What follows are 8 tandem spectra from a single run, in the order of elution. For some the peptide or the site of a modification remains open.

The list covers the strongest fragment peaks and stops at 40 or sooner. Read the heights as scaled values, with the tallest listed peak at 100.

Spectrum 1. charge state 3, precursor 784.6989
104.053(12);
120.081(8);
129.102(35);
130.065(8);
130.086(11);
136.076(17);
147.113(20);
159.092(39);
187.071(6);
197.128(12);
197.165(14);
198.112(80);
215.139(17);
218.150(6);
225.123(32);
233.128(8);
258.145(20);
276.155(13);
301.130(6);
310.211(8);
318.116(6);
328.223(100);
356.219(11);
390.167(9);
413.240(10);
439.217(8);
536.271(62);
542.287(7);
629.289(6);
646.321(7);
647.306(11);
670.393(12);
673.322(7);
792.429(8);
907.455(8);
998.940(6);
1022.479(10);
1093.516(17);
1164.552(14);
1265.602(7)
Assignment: K(glut)LGEMWNNTAADDKQPYEK
Confidence in the match: 0.90
Precursor mass error: +0.4 ppm | Observed mass: 2351.075 Da | Order taken from the database: K1-L2, W6-N8, K14-Q15
Ions assigned:
y1 147.11
y2 276.16
y3 439.22
y4 536.27
y6 792.43
y7 907.46
y8 1022.48
y9 1093.52
y10 1164.55
y11 1265.60
y17²⁺ 998.94
b2 356.22
b3 413.24
b4 542.29
b5 673.32
y1-H2O 129.10
y1-NH3 130.09
y2-H2O 258.15
y5-H2O 646.32
y5-NH3 647.31
a1 215.14
a2 328.22
internal GE 187.07
internal WN 301.13
internal PYE 390.17
Imm-M 104.05
Imm-Y 136.08
Imm-W 159.09

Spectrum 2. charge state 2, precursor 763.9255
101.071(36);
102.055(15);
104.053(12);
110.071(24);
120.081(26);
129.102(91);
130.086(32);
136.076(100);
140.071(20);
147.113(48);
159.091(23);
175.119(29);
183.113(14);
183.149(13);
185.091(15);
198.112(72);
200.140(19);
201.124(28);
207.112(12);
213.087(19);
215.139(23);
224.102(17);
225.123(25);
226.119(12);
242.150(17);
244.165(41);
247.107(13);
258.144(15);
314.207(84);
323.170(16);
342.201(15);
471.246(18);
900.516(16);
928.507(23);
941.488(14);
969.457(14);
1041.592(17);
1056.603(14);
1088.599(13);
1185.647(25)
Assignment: K(glut)VEAQLQELQVK
Confidence in the match: 0.40
Observed mass: 1525.836 Da
Ions assigned:
y1 147.11
y9 1056.60
y10 1185.65
b2 342.20
b3 471.25
y1-H2O 129.10
y1-NH3 130.09
a1 215.14
a2 314.21
Imm-Q 101.07
Imm-E 102.06

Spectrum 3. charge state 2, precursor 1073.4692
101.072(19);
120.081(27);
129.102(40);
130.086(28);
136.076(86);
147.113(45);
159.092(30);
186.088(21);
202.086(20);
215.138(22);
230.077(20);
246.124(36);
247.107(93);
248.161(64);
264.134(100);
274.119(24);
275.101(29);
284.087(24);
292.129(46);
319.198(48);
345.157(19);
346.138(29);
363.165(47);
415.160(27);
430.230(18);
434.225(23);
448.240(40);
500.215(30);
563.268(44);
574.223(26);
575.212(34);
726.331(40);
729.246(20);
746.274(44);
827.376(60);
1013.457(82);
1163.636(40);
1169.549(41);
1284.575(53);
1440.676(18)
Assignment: not identified
Observed mass: 2144.924 Da

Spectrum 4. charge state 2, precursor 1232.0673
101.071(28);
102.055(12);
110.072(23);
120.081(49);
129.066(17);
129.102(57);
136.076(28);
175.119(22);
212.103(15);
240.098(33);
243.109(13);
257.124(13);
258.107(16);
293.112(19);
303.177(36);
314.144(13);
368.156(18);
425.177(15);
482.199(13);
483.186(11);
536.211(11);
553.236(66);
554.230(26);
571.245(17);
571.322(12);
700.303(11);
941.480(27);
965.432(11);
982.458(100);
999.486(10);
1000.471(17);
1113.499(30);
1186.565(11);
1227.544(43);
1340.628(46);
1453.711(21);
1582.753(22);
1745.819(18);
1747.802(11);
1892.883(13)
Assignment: EQQNAFYEILNMPN(-nh3)LNEEQR
Confidence in the match: 0.35
Alternatives: EQQNAFYEILNMPNLN(-nh3)EEQR [0.35]
The peaks do not settle the modification site.
Observed mass: 2462.120 Da
Ions assigned for the leading candidate:
y1 175.12
y2 303.18
y8 982.46
y9 1113.50
y10 1227.54
y11 1340.63
y12 1453.71
y13 1582.75
y14 1745.82
y15 1892.88
b2 258.11
b5 571.25
y8-NH3 965.43
b2-H2O 240.10
b3-H2O 368.16
b4-H2O 482.20
b4-NH3 483.19
b5-H2O 553.24
b6-H2O 700.30
a1 102.06
internal QN 243.11
internal QQ 257.12
internal YE 293.11
internal QNA 314.14
Imm-Q 101.07
Imm-F 120.08
Imm-Y 136.08

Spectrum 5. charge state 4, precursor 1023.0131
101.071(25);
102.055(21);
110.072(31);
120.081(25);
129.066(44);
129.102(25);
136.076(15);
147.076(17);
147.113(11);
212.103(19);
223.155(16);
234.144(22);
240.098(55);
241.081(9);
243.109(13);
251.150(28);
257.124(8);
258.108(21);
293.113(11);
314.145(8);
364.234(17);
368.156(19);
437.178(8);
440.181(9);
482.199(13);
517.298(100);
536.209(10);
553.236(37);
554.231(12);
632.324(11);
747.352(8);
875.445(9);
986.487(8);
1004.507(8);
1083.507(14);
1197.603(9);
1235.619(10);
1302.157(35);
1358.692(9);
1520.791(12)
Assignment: EQQNAFYEILHLPNLTEEQRN(deam)GFIQSLKDDPSVSK
Confidence in the match: 0.75
Alternatives: EQQNAFYEILHLPN(deam)LTEEQRNGFIQSLKDDPSVSK [0.10]
The peaks do not settle the modification site.
Observed mass: 4088.023 Da
Ions assigned for the leading candidate:
y1 147.11
y2 234.14
y5 517.30
y6 632.32
y7 747.35
y8 875.45
y14 1520.79
y23²⁺ 1302.16
y24²⁺ 1358.69
b2 258.11
y1-H2O 129.10
b2-H2O 240.10
b2-NH3 241.08
b3-H2O 368.16
b4-H2O 482.20
b5-H2O 553.24
a1 102.06
internal PN 212.10
internal LH-CO 223.16
internal QN 243.11
internal LH 251.15
internal QQ 257.12
internal YE 293.11
internal QNA 314.15
internal ILH 364.23
internal FYE 440.18
Imm-Q 101.07
Imm-H 110.07
Imm-F 120.08
Imm-Y 136.08

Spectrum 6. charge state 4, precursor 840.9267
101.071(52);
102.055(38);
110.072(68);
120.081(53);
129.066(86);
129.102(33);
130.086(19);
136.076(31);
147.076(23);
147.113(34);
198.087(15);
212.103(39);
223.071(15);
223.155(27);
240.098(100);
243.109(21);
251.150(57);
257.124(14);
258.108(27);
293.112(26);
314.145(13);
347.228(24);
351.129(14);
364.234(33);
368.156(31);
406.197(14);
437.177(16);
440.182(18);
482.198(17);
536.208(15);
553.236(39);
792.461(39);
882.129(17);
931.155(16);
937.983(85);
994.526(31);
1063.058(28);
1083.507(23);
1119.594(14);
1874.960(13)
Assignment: EQQNAFYEILHLPNLTEEQRN(deam)GFIQSLK
Confidence in the match: 0.75
Alternatives: EQQNAFYEILHLPN(deam)LTEEQRNGFIQSLK [0.05]
The peaks do not settle the modification site.
Observed mass: 3359.678 Da
Ions assigned for the leading candidate:
y1 147.11
y3 347.23
y7 792.46
y16 1874.96
y16²⁺ 937.98
y17²⁺ 994.53
y18²⁺ 1063.06
y19²⁺ 1119.59
b2 258.11
y1-H2O 129.10
y1-NH3 130.09
b2-H2O 240.10
b3-H2O 368.16
b4-H2O 482.20
b5-H2O 553.24
a1 102.06
internal PN 212.10
internal LH-CO 223.16
internal QN 243.11
internal LH 251.15
internal QQ 257.12
internal YE 293.11
internal QNA 314.15
internal ILH 364.23
internal YEI 406.20
internal FYE 440.18
Imm-Q 101.07
Imm-H 110.07
Imm-F 120.08
Imm-Y 136.08

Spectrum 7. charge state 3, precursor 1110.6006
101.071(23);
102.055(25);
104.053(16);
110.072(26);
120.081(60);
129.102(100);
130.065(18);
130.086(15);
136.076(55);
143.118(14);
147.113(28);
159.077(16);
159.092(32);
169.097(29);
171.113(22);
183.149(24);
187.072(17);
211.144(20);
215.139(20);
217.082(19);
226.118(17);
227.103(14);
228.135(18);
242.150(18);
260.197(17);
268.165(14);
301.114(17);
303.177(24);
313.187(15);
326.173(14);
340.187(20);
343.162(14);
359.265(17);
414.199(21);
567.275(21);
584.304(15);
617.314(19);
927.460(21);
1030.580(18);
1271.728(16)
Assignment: VADNLAIQLAAVTEDKYEILQSVDDAAIVIK as its M+1 isotope
Confidence in the match: 0.55
Observed mass: 3328.780 Da (M+1 peak)
Ions assigned:
y1 147.11
y2 260.20
y3 359.27
y10 1030.58
y12 1271.73
b2 171.11
b6 584.30
y1-H2O 129.10
y1-NH3 130.09
b6-NH3 567.28
a2 143.12
internal AAV 242.15
internal ADN 301.11
internal AIQ 313.19
internal DNL 343.16
internal ADNL 414.20
Imm-Q 101.07
Imm-E 102.06
Imm-Y 136.08

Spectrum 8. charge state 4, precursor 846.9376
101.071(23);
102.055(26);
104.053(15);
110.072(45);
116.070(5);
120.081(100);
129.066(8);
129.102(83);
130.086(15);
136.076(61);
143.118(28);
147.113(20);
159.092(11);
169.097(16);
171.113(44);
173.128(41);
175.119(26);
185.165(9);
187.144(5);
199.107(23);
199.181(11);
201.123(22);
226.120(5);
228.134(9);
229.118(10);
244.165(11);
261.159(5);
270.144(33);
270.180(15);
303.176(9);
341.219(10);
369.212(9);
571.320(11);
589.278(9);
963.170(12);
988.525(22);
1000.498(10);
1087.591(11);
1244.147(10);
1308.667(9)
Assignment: unidentified
Observed mass: 3383.721 Da

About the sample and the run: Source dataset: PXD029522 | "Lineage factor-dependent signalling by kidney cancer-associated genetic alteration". The sample analysed here came from Homo sapiens. RIME (rapid immunoprecipitation mass spectrometry of endogenous proteins) was used to define the chromatin-associated interactomes of the renal lineage factor PAX8 and the oncogenic factor HIF2A in the metastatic clear cell renal cell carcinoma line 786-M1A. Pull-downs with PAX8 or HIF2A antibodies were compared with rabbit IgG controls, four replicates each. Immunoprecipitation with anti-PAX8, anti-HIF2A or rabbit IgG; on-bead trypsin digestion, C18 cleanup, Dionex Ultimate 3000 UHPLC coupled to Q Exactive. The digest was prepared with trypsin. Peptides were fragmented with HCD and the spectra were recorded on Q Exactive.